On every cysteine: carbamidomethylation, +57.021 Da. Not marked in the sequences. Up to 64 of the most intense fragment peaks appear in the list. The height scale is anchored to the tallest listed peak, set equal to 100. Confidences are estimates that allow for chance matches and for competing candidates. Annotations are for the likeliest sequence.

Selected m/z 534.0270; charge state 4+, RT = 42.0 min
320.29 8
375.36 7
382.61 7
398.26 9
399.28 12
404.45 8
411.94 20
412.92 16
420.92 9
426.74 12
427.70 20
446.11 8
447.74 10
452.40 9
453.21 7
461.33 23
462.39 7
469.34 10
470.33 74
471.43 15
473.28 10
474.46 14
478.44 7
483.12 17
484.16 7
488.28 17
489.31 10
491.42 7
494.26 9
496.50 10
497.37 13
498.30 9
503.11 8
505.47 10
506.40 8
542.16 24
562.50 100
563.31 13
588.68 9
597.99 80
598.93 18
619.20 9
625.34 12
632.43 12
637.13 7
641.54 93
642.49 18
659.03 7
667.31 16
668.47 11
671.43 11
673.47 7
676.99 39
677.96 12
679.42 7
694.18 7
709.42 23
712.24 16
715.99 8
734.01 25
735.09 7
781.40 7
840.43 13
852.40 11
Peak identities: 375.36 [y11+++]; 398.26 [y4]; 426.74 [b8++]; 470.33 [b9++ or y9++]; 562.50 [y11++]; 597.99 [y12++ or b12++]; 625.34 [y6]; 641.54 [y13++]; 667.31 [b6]; 676.99 [y14++]; 712.24 [y7]; 734.01 [y15++]; 781.40 [b7]; 840.43 [y8]; 852.40 [b8]
Top hit: LEHGMVNASAAIVQSNLHGGK
P(correct): 99%
Molecular formula: C90H149N29O29S | Theoretical neutral mass: 2132.0797 Da | Error: -0.4 ppm | Cleavages seen: 8 of 20 | From protein: Glycerate kinase (TCDM_06036, V5AXK4) | Protein positions: 305-325 | Residues whose order the peaks leave open: L1-V6, S9-A10, A11-V13, N16-L17, H18-K21

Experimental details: Sample: Trypanosoma cruzi Dm28c. Sample details: strain: Dm28c; treatment: pull-down bait TcSub2. Enzymatic digestion was performed using trypsin. The mass spectrometer used for acquisition was LTQ Orbitrap XL ETD. MS2 resolution: low (0.5 m/z tolerance).